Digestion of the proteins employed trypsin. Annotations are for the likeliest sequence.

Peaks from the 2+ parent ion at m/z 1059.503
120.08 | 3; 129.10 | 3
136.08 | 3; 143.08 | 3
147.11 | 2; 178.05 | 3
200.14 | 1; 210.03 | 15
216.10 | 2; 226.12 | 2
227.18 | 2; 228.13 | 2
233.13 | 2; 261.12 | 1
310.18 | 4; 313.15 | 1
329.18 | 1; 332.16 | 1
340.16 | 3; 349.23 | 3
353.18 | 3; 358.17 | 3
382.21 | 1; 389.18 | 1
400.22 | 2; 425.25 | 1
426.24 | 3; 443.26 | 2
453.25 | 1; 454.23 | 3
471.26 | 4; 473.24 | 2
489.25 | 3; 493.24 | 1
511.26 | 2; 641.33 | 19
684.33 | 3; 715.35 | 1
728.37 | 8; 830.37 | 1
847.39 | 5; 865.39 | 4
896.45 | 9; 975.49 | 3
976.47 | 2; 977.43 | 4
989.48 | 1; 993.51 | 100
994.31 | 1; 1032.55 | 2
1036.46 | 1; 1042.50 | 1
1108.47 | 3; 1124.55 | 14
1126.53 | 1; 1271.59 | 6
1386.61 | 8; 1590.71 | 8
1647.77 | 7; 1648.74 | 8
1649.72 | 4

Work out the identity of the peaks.
mz,ion
147.11,y1+ +K
310.18,y2+ +Y
473.24,y3+ +Y
641.33,y5+ +PA
728.37,y6+ +S
896.45,y8+ +PA
993.51,y9+ +P
1124.55,y10+ +M
1647.77,y15+
143.08,b2+ +AA
358.17,b4+ +TN
471.26,b5+ +L
847.39,b9+
129.10,y1-H2O+
975.49,y9-H2O+
226.12,b3-H2O+
340.16,b4-H2O+
453.25,b5-H2O+
454.23,b5-NH3+
511.26,b6-NH3+
715.35,b8-NH3+
830.37,b9-NH3+
977.43,b10-NH3+
1108.47,b11-NH3+
443.26,a5+
200.14,internal-NL-CO
216.10,internal-TN
228.13,internal-NL
329.18,internal-TNL
332.16,internal-PAY
353.18,internal-PPAS
400.22,internal-ATNL
120.08,Imm-F
136.08,Imm-Y

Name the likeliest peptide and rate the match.
1) AATNLGGFDFMPPASPAYYK, probability 99%

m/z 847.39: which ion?
It is b9+ at m/z 847.39: the first 9 residues (AATNLGGFD), charge 1+.